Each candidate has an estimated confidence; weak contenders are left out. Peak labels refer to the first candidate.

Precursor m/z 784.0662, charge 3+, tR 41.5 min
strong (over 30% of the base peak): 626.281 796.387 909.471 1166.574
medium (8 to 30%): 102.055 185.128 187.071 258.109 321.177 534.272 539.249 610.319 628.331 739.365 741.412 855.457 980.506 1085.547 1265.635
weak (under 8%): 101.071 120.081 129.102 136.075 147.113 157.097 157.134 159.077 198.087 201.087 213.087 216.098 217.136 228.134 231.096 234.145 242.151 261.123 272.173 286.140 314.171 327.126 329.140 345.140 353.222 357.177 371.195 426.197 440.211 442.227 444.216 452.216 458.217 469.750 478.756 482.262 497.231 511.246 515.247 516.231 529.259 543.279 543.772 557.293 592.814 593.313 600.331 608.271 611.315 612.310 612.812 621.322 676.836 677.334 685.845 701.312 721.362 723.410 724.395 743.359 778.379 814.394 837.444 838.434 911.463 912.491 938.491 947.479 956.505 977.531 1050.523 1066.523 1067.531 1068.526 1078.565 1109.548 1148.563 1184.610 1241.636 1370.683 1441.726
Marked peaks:
147.113 → y1 +K
234.145 → y2 +S
321.177 → y3 +S
452.216 → y4 +M
539.249 → y5 +S
626.281 → y6 +S
739.365 → y7 +I
796.387 → y8 +G
909.471 → y9 +L
980.506 → y10 +A
1109.548 → y11 +E
1166.574 → y12 +G
1265.635 → y13 +V
911.463 → y18++
185.128 → b2 +IA
314.171 → b3 +E
442.227 → b4 +Q
529.259 → b5 +S
628.331 → b6 +V
741.412 → b7 +L
855.457 → b8 +N
956.505 → b9 +T
1085.547 → b10 +E
1184.610 → b11 +V
1241.636 → b12 +G
1370.683 → b13 +E
1441.726 → b14 +A
129.102 → y1-H2O
261.123 → y5-H2O++
608.271 → y6-H2O
1148.563 → y12-H2O
511.246 → b5-H2O
610.319 → b6-H2O
723.410 → b7-H2O
837.444 → b8-H2O
838.434 → b8-NH3
938.491 → b9-H2O
1067.531 → b10-H2O
1068.526 → b10-NH3
157.134 → a2
600.331 → a6
157.097 → int. VG
159.077 → int. GE-CO
187.071 → int. GE
198.087 → int. QS-H2O
201.087 → int. AE
213.087 → int. TE-H2O
216.098 → int. QS
228.134 → int. LN
231.096 → int. TE
242.151 → int. ALG
258.109 → int. EQ
286.140 → int. EVG
345.140 → int. EQS
357.177 → int. VGEA
371.195 → int. GEAL
101.071 → Q immonium
102.055 → E immonium
Match: IAEQSVLNTEVGEALGISSMSSK
Probability: 99%
Also possible: -
Modifications: none
Precursor error: +1.5 ppm
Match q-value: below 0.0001
From protein: Uncharacterized protein (Amuc_1910, B2UNK8)
Position in protein: 201-223
Protein's organism: Akkermansia muciniphila
Measured neutral mass: 2349.177 Da

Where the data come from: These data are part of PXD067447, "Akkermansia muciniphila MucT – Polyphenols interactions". Source species: Akkermansia muciniphila ATCC BAA-835. The sample: strain: MucT (ATCC BAA-835); material: cells; medium: basal medium; treatment: vehicle control; time: 21 h. Proteins were cut into peptides with trypsin. The spectra come from Orbitrap Exploris 480, and fragmentation was by HCD.